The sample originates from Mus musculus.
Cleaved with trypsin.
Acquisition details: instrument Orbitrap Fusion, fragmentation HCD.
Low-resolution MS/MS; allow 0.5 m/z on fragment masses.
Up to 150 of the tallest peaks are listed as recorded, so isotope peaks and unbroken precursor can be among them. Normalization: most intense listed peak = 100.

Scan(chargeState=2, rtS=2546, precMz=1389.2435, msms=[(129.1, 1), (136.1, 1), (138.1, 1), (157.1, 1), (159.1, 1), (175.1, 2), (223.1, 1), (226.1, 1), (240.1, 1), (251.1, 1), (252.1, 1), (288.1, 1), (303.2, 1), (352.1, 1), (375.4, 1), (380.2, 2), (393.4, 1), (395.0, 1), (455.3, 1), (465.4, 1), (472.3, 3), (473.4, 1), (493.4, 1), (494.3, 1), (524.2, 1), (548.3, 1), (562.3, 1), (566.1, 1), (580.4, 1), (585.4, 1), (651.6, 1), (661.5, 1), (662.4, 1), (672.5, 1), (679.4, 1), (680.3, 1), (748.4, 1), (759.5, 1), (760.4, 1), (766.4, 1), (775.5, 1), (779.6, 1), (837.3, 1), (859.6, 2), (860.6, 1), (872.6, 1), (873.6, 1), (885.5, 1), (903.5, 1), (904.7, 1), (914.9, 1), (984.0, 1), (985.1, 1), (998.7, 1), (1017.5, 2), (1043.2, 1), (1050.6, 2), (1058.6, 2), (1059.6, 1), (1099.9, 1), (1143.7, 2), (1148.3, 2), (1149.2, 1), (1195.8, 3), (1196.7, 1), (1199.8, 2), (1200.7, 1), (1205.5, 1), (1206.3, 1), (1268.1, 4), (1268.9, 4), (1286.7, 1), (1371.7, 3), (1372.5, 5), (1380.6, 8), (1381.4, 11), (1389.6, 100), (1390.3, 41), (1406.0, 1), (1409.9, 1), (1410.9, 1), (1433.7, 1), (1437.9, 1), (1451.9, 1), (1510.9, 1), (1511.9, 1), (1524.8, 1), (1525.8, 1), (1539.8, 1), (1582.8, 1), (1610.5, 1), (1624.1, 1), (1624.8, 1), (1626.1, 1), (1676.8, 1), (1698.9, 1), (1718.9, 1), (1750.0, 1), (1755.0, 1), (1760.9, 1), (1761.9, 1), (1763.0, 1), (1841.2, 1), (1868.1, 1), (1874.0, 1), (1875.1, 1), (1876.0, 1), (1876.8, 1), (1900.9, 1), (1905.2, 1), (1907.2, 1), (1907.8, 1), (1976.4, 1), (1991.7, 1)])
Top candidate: LEHLSVSHNHLTTLHGELSSLPSLR - 0.99
Calculated mass: 2776.4620 Da
Mass error: +3.8 ppm
Bond coverage: 19 of 24
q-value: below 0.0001
Precursor neutral mass: 2776.472 Da
Order not shown by the fragments: L1-E2, H10-L11, T13-L14, G16-E17, P22-S23
Annotated peaks:
175.1	y_1 +R
288.1	y_2 +L
472.3	y_4 +PS
585.4	y_5 +L
672.5	y_6 +S
759.5	y_7 +S
872.6	y_8 +L
1058.6	y_10 +GE
1195.8	y_11 +H
1409.9	y_13 +TL
1510.9	y_14 +T
1099.9	y_20^2+
1199.8	y_22^2+ +LS
1268.1	y_23^2+ +H
380.2	b_3 +LEH
493.4	b_4 +L
580.4	b_5 +S
679.4	b_6 +V
766.4	b_7 +S
903.5	b_8 +H
1017.5	b_9 +N
1582.8	b_14
455.3	y_4-NH3
226.1	b_2-NH3
562.3	b_5-H2O
661.5	b_6-H2O
748.4	b_7-H2O
885.5	b_8-H2O
1451.9	b_13-H2O
465.4	a_4
1380.6	prec-H2O^2+
473.4	y_4 iso1
494.3	b_4 iso1
662.4	b_6-H2O iso1
680.3	b_6 iso1
760.4	y_7 iso1
873.6	y_8 iso1
904.7	b_8 iso1
1059.6	y_10 iso1
1196.7	y_11 iso1
1410.9	y_13 iso1
1511.9	y_14 iso1